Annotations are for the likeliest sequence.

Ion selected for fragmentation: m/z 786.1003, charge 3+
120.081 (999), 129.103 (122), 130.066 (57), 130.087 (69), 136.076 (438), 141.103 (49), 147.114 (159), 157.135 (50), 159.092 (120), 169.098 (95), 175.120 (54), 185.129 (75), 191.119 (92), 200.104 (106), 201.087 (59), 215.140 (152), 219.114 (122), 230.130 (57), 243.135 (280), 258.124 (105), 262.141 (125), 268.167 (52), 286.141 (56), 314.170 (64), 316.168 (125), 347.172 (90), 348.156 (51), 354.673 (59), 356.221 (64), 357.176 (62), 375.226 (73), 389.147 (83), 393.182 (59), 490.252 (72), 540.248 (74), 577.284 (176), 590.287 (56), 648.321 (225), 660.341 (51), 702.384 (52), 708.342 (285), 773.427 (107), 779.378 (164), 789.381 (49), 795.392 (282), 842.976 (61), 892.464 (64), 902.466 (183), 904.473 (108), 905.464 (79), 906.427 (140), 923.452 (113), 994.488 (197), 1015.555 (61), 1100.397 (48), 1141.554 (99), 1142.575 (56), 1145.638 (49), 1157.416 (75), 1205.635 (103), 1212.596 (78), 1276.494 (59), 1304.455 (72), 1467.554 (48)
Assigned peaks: y1 (147.114) | y7 (773.427) | y11 (1205.635) | y16++ (842.976) | b2 (258.124) | y1-H2O (129.103) | y1-NH3 (130.087) | a2 (230.130) | immonium W (159.092)
Candidates:
- WAMLAVPGIIVPEALGLGNWVK + a sodium ion in place of a proton (+21.982 Da) (site open) | 20%
- WAMLAVPGILVPEALGLGNWVK + a sodium ion in place of a proton (+21.982 Da) (site open) | 20%
- other | 60%
Observed mass: 2355.279 Da

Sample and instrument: The enzyme used for digestion was trypsin. Note that fragmentation was by HCD.